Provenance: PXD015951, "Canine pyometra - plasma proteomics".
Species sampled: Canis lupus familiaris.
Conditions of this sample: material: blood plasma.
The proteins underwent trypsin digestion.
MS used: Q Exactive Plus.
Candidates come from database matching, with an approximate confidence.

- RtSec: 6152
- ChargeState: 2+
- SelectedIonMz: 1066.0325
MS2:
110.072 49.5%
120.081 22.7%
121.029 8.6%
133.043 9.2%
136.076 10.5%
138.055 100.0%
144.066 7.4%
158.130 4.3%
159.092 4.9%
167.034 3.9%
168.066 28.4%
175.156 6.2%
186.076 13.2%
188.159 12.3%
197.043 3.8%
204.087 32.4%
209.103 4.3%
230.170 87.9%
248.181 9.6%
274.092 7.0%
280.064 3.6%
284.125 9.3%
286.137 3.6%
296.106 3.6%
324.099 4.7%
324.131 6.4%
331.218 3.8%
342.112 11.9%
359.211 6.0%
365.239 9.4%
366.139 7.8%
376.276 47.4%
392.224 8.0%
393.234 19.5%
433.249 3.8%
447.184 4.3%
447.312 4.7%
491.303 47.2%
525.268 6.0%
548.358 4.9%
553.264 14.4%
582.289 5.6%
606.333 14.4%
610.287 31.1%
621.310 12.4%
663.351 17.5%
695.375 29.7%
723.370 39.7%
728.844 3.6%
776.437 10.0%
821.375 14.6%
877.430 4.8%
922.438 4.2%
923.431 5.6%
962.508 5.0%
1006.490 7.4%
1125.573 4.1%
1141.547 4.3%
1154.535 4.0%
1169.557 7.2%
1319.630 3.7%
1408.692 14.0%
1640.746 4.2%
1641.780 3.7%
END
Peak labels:
- y1, 376.276
- y2, 491.303
- y3, 606.333
- y4, 663.351
- y5, 776.437
- y6, 962.508
- y7, 1125.573
- y10, 1408.692
- b1, 393.234
- b2, 553.264
- b3, 610.287
- b4, 723.370
- b7, 1006.490
- b8, 1169.557
- b12, 1640.746
- a1, 365.239
- a2, 525.268
- a3, 582.289
- a4, 695.375
- internal PGE, 284.125
- internal PGEY, 447.184
- imm. C(cam), 133.043
- imm. Y, 136.076
- imm. W, 159.092
- cleaved tag, 230.170
Match: (+229.16)-YC(+57.02)GLPGEYWLGN(+0.98)DK(+229.16)
Confidence in the match: 0.99
Modifications: a TMT 6/10/11-plex tag on the N-terminus, carbamidomethylation on C2, deamidation on N12 and a TMT 6/10/11-plex tag on K14 | Theoretical neutral mass: 2130.0498 Da | Mass error: +0.3 ppm | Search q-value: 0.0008 | Measured neutral mass: 2130.050 Da